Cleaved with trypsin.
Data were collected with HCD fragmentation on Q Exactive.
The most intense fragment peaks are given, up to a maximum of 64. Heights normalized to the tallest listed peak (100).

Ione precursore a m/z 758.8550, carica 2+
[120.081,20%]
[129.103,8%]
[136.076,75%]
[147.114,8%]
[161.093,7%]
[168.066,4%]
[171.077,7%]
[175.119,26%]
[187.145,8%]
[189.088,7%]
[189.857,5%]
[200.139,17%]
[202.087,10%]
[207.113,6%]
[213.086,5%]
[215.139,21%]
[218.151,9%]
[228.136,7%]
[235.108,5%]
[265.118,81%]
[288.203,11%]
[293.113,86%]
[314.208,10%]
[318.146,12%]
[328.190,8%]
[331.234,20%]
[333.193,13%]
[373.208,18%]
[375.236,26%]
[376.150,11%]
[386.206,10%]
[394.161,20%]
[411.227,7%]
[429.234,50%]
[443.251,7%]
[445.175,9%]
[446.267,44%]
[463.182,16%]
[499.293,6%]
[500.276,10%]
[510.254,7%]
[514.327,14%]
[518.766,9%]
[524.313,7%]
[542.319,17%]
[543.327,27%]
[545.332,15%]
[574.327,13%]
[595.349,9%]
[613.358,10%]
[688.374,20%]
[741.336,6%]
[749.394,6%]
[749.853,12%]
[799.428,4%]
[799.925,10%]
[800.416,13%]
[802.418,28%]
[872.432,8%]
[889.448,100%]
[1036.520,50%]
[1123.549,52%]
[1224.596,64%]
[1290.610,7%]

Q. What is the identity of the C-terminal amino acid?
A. R = arginine.

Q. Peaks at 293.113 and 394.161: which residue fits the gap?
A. With a residue mass of 101.048, threonine (T) matches the gap of 101.048.

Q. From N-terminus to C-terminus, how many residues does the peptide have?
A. Length: 13 residues.

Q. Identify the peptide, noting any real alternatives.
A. YETSFSNNQASLR [near certain, 99%]

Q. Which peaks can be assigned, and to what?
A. 120.081 -> imm. F | 136.076 -> imm. Y | 161.093 -> int TS-CO | 171.077 -> int TS-H2O | 175.119 -> y1 | 189.088 -> int TS | 207.113 -> int SF-CO | 235.108 -> int SF | 265.118 -> a2 | 288.203 -> y2 | 293.113 -> b2 | 375.236 -> y3 | 376.150 -> b3-H2O | 394.161 -> b3 | 463.182 -> b4-H2O | 510.254 -> y9-NH3++ | 518.766 -> y9++ | 574.327 -> y5 | 688.374 -> y6 | 749.853 -> parent-H2O++ | 802.418 -> y7 | 889.448 -> y8 | 1036.520 -> y9 | 1123.549 -> y10 | 1224.596 -> y11